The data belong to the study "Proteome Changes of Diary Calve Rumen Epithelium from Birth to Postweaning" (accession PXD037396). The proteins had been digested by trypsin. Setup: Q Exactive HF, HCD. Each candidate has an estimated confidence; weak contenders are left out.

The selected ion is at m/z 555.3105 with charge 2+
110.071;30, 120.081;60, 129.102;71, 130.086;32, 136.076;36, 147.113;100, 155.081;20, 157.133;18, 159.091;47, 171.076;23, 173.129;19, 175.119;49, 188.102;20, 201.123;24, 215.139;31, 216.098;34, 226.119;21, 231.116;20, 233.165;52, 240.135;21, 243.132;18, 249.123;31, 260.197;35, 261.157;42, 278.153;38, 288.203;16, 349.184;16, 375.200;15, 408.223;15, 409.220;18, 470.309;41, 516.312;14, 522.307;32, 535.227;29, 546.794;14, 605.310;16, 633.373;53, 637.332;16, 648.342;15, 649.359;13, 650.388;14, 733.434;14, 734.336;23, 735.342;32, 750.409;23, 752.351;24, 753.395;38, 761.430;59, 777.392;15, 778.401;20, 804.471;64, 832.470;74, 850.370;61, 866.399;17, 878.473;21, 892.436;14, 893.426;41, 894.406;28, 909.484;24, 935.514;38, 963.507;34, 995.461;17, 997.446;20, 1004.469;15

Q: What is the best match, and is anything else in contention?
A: RLSLYQAMK
Estimated confidence: 0.99
Alternatives: none close

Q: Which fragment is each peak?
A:
ion	m/z
y1-H2O	129.102
y1-NH3	130.086
Imm-Y	136.076
y1	147.113
y2	278.153
b7-NH3++	408.223
b4	470.309
p-NH3++	546.794
b5	633.373
a6	733.434
y6	753.395
b6	761.430
a7	804.471
b7	832.470
a8	935.514
b8	963.507
Another precursor seems to contribute: LFDSIC[+57.0215]NNK/2 at m/z 555.77, with y2 261.157, y3 375.200, y4 535.227, y6 735.342, b7 850.370, y8 997.446